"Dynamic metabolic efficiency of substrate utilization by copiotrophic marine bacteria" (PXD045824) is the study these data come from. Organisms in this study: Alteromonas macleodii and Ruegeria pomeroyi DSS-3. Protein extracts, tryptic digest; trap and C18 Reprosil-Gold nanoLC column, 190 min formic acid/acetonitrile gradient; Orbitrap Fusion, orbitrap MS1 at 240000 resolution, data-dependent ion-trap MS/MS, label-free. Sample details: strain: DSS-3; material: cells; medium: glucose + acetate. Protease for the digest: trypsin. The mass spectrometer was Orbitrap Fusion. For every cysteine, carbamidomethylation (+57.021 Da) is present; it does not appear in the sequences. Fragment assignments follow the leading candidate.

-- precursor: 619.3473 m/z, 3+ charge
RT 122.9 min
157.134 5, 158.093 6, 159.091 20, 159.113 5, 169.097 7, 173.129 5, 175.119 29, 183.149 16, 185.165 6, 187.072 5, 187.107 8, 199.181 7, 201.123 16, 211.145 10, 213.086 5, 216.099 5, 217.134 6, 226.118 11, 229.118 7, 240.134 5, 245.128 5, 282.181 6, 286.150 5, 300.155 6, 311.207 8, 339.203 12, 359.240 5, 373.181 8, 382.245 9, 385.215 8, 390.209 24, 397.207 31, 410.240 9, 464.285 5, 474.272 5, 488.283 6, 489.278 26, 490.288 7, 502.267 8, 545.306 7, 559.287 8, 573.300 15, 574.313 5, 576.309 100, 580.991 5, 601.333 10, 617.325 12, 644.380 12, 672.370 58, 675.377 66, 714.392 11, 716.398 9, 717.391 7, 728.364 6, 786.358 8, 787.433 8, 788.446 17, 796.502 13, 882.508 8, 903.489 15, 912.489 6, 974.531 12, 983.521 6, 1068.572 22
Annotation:
175.12  y1
390.21  y3
489.28  y4
576.31  y5
675.38  y6
903.49  y8
974.53  y9
169.10  b2
240.13  b3
410.24  b5
573.30  b6
672.37  b7
882.51  b9
1068.57  b11
158.09  y1-NH3
286.15  y2-NH3
373.18  y3-NH3
559.29  y5-NH3
382.25  a5
545.31  a6
644.38  a7
159.11  internal VS-CO
183.15  internal PL-CO
187.07  internal AD
187.11  internal VS
201.12  internal DI-CO
211.15  internal PL
216.10  internal SQ
226.12  internal PAG
229.12  internal DI
282.18  internal PLA
300.16  internal LAD
339.20  internal PAGI
397.21  internal PLAD
502.27  internal PAGIY
601.33  internal PAGIYV
Proposed peptides:
- APAGIYVPLADIVSVSQR, probability 99%
Mods: none; Precursor error: -0.1 ppm; Share of listed intensity explained: 74%; Cleavages seen: 13 of 17; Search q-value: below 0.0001; Neutral mass: 1855.020 Da
Another precursor seems to contribute: MSMNPFDEIAVEEAIR [z=3] - y3 359.24, y4 488.28, y5 617.33, y6 716.40, y7 787.43